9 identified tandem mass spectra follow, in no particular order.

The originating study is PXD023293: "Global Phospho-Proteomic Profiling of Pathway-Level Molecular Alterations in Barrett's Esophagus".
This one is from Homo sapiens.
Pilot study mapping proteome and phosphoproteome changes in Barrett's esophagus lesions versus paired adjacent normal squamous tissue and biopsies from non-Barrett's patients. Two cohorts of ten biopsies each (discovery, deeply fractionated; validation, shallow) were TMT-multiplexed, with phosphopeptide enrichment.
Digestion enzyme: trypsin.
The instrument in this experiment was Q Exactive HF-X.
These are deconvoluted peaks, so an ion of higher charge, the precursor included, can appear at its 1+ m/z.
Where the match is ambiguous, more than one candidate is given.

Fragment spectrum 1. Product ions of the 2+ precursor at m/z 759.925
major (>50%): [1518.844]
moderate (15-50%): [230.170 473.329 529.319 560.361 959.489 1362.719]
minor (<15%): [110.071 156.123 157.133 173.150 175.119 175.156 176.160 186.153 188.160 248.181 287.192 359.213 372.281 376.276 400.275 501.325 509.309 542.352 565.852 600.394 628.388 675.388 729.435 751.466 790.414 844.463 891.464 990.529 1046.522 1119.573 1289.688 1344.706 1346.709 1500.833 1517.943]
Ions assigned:
- y1, 376.276
- y2, 473.329
- y3, 560.361
- y4, 675.388
- y5, 790.414
- y6, 891.464
- y7, 990.529
- y8, 1119.573
- b1, 287.192
- b2, 400.275
- b3, 529.319
- b4, 628.388
- b5, 729.435
- b6, 844.463
- b7, 959.489
- b8, 1046.522
- y3-H2O, 542.352
- a2, 372.281
- a3, 501.325
- a4, 600.394
- precursor, 1518.844
- tag ion, 230.170
Sequence: [+229.1629]-GLEVTDDSPK[+229.1629] (very high)
Measured neutral mass: 1517.835 Da

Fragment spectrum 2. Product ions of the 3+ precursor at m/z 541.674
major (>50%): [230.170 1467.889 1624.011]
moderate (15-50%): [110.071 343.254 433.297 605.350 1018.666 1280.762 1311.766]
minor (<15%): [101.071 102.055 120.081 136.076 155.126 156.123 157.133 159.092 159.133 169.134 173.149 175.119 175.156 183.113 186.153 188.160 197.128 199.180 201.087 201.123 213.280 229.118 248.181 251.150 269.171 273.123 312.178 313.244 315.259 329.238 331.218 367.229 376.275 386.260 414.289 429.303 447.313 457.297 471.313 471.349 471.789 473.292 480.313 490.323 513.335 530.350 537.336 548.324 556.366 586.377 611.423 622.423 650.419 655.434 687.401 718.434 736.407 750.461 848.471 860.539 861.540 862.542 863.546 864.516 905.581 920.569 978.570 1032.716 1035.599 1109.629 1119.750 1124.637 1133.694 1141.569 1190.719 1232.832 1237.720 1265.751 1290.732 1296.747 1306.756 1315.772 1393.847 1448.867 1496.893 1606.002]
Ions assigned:
- y1, 376.275
- y2, 433.297
- y3, 548.324
- y4, 905.581
- y5, 1018.666
- y6, 1133.694
- y7, 1280.762
- b1, 343.254
- b2, 490.323
- b3, 605.350
- b4, 718.434
- b6, 1190.719
- a1, 315.259
- int DIK[+229.1629], 586.377
- immonium F, 120.081
- tag ion, 230.170
Sequence: [+229.1629]-IFDIK[+229.1629]DGK[+229.1629] (very high)
Measured neutral mass: 1622.000 Da

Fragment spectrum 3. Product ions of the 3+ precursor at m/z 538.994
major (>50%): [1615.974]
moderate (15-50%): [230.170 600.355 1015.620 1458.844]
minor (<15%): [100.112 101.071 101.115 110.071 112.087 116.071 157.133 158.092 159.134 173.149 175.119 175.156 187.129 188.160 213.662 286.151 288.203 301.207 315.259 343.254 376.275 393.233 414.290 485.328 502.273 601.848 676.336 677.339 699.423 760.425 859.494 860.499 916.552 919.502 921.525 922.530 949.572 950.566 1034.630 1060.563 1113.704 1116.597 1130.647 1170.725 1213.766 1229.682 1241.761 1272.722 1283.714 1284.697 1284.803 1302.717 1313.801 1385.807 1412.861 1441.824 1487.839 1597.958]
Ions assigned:
- y1, 175.119
- y5, 502.273
- y7, 916.552
- y8, 1015.620
- y9, 1130.647
- y11, 1272.722
- b1, 343.254
- b2, 414.290
- b3, 485.328
- b4, 600.355
- b5, 699.423
- b7, 1113.704
- b8, 1170.725
- b9, 1241.761
- y1-NH3, 158.092
- y2-NH3, 286.151
- a1, 315.259
- a9, 1213.766
- immonium Q, 101.071
- immonium R-NH3, 112.087
- tag ion, 230.170
Sequence: [+229.1629]-LAADVGK[+229.1629]GAAQR (very high)
Measured neutral mass: 1613.960 Da

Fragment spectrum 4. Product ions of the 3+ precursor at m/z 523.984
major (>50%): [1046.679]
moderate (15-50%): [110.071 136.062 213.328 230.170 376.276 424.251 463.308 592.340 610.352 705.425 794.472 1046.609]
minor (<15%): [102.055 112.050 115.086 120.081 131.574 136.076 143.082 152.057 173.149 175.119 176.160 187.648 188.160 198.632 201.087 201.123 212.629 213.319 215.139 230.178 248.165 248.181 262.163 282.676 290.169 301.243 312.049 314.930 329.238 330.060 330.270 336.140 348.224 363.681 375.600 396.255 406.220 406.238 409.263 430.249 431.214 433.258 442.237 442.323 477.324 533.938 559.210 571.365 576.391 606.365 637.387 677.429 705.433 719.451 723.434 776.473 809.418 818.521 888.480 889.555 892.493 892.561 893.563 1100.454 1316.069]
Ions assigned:
- y1, 376.276
- y2, 463.308
- y3, 576.391
- y4, 705.433
- y5, 776.473
- b2, 424.251
- b2²⁺, 212.629
- b3²⁺, 262.163
- b4, 610.352
- b5, 723.434
- b6, 794.472
- b7²⁺, 433.258
- b2-H2O, 406.238
- b4-H2O, 592.340
- b5-H2O, 705.425
- a2, 396.255
- int AA-CO, 115.086
- int AA, 143.082
- int AE, 201.087
- int SL, 201.123
- immonium E, 102.055
- immonium H, 110.071
- tag ion, 230.170
Sequence: [+229.1629]-GHVSLAAELSK[+229.1629] (very high)
Measured neutral mass: 1568.930 Da

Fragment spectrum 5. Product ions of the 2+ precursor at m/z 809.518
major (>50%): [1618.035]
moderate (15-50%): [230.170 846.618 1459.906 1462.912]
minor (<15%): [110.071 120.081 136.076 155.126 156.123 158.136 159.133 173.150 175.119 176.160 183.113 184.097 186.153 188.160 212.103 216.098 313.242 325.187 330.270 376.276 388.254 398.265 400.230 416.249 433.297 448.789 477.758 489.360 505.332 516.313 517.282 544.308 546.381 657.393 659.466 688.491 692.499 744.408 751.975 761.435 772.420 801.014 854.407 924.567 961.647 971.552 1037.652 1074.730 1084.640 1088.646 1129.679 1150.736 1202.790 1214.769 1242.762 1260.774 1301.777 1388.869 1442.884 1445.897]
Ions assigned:
- y1, 376.276
- y2, 489.360
- y3, 846.618
- y4, 961.647
- y5, 1074.730
- y6, 1202.790
- b1, 416.249
- b2, 544.308
- b3, 657.393
- b4, 772.420
- b5, 1129.679
- b6, 1242.762
- a1, 388.254
- a2, 516.313
- a6, 1214.769
- precursor-NH3²⁺, 801.014
- precursor, 1618.035
- tag ion, 230.170
Sequence: [+229.1629]-WQLDK[+229.1629]IK[+229.1629] (very high)
Measured neutral mass: 1617.021 Da

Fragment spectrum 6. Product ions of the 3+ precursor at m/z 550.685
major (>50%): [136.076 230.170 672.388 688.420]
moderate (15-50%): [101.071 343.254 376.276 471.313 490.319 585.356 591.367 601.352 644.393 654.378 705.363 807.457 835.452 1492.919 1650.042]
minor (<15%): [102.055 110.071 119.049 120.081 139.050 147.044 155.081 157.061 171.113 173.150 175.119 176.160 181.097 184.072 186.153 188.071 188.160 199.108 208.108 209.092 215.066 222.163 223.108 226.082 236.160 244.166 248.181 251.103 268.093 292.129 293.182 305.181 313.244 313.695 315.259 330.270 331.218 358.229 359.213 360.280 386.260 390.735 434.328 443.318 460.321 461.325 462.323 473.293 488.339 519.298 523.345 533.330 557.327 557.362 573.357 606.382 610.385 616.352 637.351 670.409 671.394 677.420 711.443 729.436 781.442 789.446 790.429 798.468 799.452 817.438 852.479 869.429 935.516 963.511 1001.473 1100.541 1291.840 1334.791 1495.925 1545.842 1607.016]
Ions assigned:
- y1, 376.276
- y8, 1291.840
- b1, 359.213
- b4, 616.352
- b5, 729.436
- a1, 331.218
- precursor, 1650.042
- immonium E, 102.055
- tag ion, 230.170
Sequence: [+229.1629]-ESGLISTK[+229.1629]K[+229.1629] (high)
Measured neutral mass: 1649.033 Da

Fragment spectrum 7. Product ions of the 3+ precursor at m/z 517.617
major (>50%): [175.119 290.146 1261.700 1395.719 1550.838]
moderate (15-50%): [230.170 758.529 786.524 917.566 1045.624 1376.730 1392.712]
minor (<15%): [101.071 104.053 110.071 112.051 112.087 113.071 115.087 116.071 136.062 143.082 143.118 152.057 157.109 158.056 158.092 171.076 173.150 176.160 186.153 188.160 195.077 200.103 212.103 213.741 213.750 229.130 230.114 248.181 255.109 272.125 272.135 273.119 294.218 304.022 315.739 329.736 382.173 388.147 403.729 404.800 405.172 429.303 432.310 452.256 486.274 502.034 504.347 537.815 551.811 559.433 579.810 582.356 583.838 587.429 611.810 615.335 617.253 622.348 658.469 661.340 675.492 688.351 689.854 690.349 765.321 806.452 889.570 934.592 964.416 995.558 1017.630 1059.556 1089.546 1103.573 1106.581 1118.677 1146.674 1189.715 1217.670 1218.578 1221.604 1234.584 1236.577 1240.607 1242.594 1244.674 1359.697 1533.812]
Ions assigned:
- y1, 175.119
- y2, 290.146
- y3, 405.172
- y6, 765.321
- y8, 964.416
- b1, 587.429
- b1²⁺, 294.218
- b2, 658.469
- b2²⁺, 329.736
- b3, 786.524
- b4, 917.566
- b5, 1045.624
- b6, 1146.674
- b7, 1261.700
- b8, 1376.730
- y1-H2O, 157.109
- y1-NH3, 158.092
- y2-H2O, 272.135
- y2-NH3, 273.119
- y3-NH3, 388.147
- y5-NH3, 617.253
- b7-NH3, 1244.674
- b7-H2O²⁺, 622.348
- b8-NH3, 1359.697
- a1, 559.433
- a3, 758.529
- a4, 889.570
- a5, 1017.630
- a6, 1118.677
- precursor, 1550.838
- int AQ, 200.103
- int QT-H2O, 212.103
- int QT, 230.114
- immonium Q, 101.071
- immonium M, 104.053
- immonium R-NH3, 112.087
- tag ion, 230.170
Sequence: [+229.1629]-K[+229.1629]AQMQTDDR (very high)
Measured neutral mass: 1549.829 Da

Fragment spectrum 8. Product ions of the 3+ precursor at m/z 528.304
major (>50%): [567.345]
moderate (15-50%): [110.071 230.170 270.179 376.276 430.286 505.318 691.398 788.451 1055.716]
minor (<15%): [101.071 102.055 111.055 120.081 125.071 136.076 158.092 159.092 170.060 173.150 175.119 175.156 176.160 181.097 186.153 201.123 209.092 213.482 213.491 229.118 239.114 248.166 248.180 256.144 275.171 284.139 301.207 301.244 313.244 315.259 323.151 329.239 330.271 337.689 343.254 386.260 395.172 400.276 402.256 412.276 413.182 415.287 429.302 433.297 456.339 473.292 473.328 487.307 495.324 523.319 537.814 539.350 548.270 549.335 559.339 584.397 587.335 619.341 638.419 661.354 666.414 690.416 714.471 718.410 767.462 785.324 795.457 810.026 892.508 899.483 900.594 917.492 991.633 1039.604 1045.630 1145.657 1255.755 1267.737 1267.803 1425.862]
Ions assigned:
- y1, 376.276
- y2, 505.318
- y3, 691.398
- y4, 788.451
- y5, 917.492
- b1, 329.239
- b2, 430.286
- b3, 567.345
- b4, 666.414
- b5, 795.457
- b6, 892.508
- y2-H2O, 487.307
- y3-NH3²⁺, 337.689
- y5-H2O, 899.483
- b2-H2O, 412.276
- b3-H2O, 549.335
- b3-H2O²⁺, 275.171
- a1, 301.244
- a3, 539.350
- a4, 638.419
- a5, 767.462
- int VE-CO, 201.123
- int VE, 229.118
- int TH, 239.114
- int PW-CO, 256.144
- int PW, 284.139
- int EPW-H2O, 395.172
- int EPW, 413.182
- immonium E, 102.055
- immonium H, 110.071
- immonium W, 159.092
- tag ion, 230.170
Sequence: [+229.1629]-VTHVEPWEK[+229.1629] (very high)
Measured neutral mass: 1581.890 Da

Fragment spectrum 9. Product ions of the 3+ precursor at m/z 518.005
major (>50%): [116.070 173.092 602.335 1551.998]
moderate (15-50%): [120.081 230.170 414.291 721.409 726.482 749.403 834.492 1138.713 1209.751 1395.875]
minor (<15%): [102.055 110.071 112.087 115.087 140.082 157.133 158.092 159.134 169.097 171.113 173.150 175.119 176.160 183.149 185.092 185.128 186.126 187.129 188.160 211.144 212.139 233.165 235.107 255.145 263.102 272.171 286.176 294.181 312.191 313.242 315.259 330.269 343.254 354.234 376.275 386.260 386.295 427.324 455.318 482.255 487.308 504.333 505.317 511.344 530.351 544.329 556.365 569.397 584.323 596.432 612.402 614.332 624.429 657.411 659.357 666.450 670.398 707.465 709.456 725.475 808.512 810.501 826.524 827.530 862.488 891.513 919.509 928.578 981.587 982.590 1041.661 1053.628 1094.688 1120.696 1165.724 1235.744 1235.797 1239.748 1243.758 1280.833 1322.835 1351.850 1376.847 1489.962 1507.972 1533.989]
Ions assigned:
- y1, 175.119
- y2, 272.171
- y4, 726.482
- y5, 827.530
- y6, 928.578
- y7, 1041.661
- y8, 1138.713
- y9, 1209.751
- b1, 343.254
- b2, 414.291
- b3, 511.344
- b4, 624.429
- b5, 725.475
- b6, 826.524
- b8, 1280.833
- y1-NH3, 158.092
- y2-NH3, 255.145
- y3-NH3, 612.402
- y4-NH3, 709.456
- y5-NH3, 810.501
- y8-H2O, 1120.696
- b5-H2O, 707.465
- b6-H2O, 808.512
- a1, 315.259
- a2, 386.295
- a4, 596.432
- precursor, 1551.998
- int PLT-H2O, 294.181
- int PLT, 312.191
- int TPK[+229.1629], 556.365
- int TTPK[+229.1629], 657.411
- immonium R-NH3, 112.087
- tag ion, 230.170
Sequence: [+229.1629]-LAPLTTPK[+229.1629]PR (very high)
Measured neutral mass: 1550.993 Da